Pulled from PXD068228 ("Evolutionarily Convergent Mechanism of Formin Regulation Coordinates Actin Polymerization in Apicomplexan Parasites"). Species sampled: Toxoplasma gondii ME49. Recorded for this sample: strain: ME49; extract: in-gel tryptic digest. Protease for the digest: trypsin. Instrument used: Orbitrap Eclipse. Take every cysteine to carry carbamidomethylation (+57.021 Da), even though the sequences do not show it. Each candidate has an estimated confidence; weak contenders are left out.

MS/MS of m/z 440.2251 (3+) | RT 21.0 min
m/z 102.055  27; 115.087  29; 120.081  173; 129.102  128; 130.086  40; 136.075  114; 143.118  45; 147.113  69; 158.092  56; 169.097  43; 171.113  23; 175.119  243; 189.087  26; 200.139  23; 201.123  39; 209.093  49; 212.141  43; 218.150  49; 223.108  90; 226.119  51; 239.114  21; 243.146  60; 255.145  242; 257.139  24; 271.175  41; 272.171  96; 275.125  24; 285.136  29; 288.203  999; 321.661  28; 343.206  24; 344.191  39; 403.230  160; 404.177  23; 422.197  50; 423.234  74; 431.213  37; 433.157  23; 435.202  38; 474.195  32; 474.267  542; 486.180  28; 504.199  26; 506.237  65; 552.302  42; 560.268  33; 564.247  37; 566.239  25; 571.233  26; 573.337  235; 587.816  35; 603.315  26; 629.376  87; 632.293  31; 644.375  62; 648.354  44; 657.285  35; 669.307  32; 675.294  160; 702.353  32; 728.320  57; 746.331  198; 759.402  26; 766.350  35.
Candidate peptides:
* NKTSEDAVADLR - confident
Chemical formula: C53H91N17O22 | Precursor error: +0.8 ppm | Matched intensity: 59% | Cleavages seen: 9 of 11 | Protein: Dihydroorotate dehydrogenase (quinone), mitochondrial (TGME49_210790, A0A125YJK1) | Protein positions: 338-349 | Taxon: Toxoplasma gondii | Observed mass: 1317.653 Da | Stretches of unproven order: N1-K2, S4-E5
Explained peaks:
| m/z | ion |
|---|---|
| 175.119 | y1 |
| 288.203 | y2 |
| 403.230 | y3 |
| 474.267 | y4 |
| 573.337 | y5 |
| 644.375 | y6 |
| 759.402 | y7 |
| 243.146 | b2 |
| 344.191 | b3 |
| 560.268 | b5 |
| 675.294 | b6 |
| 746.331 | b7 |
| 158.092 | y1-NH3 |
| 271.175 | y2-NH3 |
| 226.119 | b2-NH3 |
| 657.285 | b6-H2O |
| 728.320 | b7-H2O |
| 143.118 | int(AV-CO) |
| 171.113 | int(AV) |
| 189.087 | int(TS) |
| 433.157 | int(TSED) |
| 102.055 | imm E |